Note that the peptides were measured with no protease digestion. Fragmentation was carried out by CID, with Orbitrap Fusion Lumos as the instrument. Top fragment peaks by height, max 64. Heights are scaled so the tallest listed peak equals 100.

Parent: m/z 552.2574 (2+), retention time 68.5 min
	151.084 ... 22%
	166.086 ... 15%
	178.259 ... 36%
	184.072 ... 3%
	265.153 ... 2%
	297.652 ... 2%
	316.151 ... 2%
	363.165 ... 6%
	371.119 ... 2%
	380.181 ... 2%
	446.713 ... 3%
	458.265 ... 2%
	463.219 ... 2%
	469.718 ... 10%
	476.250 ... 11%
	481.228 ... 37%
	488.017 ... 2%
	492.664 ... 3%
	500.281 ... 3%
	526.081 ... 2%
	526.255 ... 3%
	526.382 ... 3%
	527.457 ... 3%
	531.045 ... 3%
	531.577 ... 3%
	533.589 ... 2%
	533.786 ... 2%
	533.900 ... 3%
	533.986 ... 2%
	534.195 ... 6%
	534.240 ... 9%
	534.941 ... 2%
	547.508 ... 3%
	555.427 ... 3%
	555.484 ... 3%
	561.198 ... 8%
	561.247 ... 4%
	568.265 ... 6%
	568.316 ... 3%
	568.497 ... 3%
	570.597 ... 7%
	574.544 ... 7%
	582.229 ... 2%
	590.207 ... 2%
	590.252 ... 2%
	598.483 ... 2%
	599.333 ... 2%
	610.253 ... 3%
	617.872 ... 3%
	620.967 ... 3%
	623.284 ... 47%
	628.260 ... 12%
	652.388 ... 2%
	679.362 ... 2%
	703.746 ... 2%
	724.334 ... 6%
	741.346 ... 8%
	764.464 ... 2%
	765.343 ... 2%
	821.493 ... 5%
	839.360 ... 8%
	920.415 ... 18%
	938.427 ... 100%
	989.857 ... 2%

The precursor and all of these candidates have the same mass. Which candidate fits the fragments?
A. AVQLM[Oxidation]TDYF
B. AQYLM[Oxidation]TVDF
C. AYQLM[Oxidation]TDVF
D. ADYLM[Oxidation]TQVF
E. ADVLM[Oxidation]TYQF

It's C: AYQLM[Oxidation]TDVF.

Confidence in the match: 99%
Peak assignments:
y1 166.086
y2 265.153
internal TDV 316.151
b3 363.165
y3 380.181
y4-H2O 463.219
b4 476.250
y4 481.228
y5-H2O 610.253
b5 623.284
y5 628.260
b6 724.334
y6 741.346
b7 839.360
b8-H2O 920.415
b8 938.427